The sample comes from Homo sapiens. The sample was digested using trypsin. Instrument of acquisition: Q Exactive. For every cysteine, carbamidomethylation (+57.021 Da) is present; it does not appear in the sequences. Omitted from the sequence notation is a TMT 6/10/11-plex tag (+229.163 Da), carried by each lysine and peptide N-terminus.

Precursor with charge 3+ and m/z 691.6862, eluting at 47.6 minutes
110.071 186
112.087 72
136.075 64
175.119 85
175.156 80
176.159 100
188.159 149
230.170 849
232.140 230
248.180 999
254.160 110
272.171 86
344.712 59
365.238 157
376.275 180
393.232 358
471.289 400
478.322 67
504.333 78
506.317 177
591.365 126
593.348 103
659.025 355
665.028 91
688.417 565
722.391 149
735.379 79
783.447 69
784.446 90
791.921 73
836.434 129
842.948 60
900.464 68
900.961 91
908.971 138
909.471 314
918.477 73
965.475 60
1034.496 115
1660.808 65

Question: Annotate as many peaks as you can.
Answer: y1+ at 376.275; y2+ at 504.333; y3+ at 591.365; y4+ at 688.417; y4++ at 344.712; y6++ at 471.289; b1+ at 393.232; b2+ at 506.317; b3+ at 593.348; b4+ at 722.391; b5+ at 836.434; b6+ at 965.475; y11-H3PO4++ at 735.379; y12-H3PO4++ at 791.921; b7-H3PO4+ at 1034.496; a1+ at 365.238; a2+ at 478.322; precursor-H3PO4+++ at 659.025; internal PR at 254.160; immonium R-NH3 at 112.087; immonium Y at 136.075; whole tag at 230.170

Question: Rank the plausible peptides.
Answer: YISENES(+79.97)PRPSQK
Certainty: very high, 99%